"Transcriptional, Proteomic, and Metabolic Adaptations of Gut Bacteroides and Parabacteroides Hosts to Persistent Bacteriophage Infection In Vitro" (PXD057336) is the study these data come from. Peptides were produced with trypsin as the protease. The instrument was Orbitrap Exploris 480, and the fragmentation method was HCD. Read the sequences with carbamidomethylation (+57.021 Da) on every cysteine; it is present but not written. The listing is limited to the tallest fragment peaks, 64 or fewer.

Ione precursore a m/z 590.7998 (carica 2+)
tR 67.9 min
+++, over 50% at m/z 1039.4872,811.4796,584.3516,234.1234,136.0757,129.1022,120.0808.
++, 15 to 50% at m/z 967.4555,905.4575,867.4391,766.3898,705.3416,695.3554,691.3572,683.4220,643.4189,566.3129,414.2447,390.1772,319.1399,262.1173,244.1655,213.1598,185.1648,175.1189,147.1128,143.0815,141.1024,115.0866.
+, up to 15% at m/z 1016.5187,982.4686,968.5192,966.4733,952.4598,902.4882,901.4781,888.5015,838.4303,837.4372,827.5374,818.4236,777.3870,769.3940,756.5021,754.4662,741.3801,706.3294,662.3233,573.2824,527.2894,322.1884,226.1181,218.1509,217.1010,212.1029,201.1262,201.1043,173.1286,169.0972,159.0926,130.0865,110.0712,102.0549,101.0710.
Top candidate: GAFSLTNLDDK
Confidence: 90%
Precursor error: +6.7 ppm | Intensity explained: 19% | Bond coverage: 4 of 10 | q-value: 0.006 | Protein: UDP-N-acetylmuramoyl-L-alanyl-D-glutamate--2,6-diaminopimelate ligase (murE, A0A6N2X3C4) | Location: 230-240 | Observed mass: 1179.585 Da | Stretches of unproven order: G1-F3, T6-D10
Interpreted peaks: 101.0710 a2, 120.0808 immonium F, 129.1022 y1-H2O, 130.0865 y1-NH3, 147.1128 y1, 705.3416 y6, 818.4236 y7, 905.4575 y8